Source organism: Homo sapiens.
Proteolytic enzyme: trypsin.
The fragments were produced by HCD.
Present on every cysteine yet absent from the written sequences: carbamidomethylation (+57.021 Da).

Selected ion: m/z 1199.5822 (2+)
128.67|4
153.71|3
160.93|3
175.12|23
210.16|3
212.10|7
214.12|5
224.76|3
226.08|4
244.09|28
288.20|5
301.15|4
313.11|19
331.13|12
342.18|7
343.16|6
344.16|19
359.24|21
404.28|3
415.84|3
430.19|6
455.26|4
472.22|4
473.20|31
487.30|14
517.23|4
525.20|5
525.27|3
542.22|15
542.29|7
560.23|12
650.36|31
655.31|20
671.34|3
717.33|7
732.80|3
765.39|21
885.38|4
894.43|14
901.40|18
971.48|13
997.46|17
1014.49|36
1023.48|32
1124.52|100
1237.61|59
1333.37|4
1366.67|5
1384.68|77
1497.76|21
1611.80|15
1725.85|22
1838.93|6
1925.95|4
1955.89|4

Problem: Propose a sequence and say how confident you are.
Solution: [Carbamyl]-SVNESLNNLFITEEDYQALR, 99%

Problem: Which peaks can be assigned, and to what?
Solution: y1 +R 175.12 | y2 +L 288.20 | y3 +A 359.24 | y4 +Q 487.30 | y5 +Y 650.36 | y6 +D 765.39 | y7 +E 894.43 | y8 +E 1023.48 | y9 +T 1124.52 | y10 +I 1237.61 | y11 +F 1384.68 | y12 +L 1497.76 | y13 +N 1611.80 | y14 +N 1725.85 | y15 +L 1838.93 | y16 +S 1925.95 | b3 +[Carbamyl]-SVN 344.16 | b4 +E 473.20 | b5 +S 560.23 | b8 +LNN 901.40 | b9 +L 1014.49 | y11-H2O 1366.67 | b2-H2O 212.10 | b5-H2O 542.22 | b6-H2O 655.31 | b9-NH3 997.46 | VN internal 214.12 | NE-H2O internal 226.08 | NE internal 244.09 | NES-H2O internal 313.11 | NES internal 331.13 | LNN internal 342.18 | VNE internal 343.16 | VNES internal 430.19 | LNNL internal 455.26

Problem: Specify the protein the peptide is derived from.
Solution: Clathrin heavy chain 1 (CLTC, Q00610), residues 1462 to 1481.

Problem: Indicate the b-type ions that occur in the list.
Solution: b3, b4, b5, b8 and b9.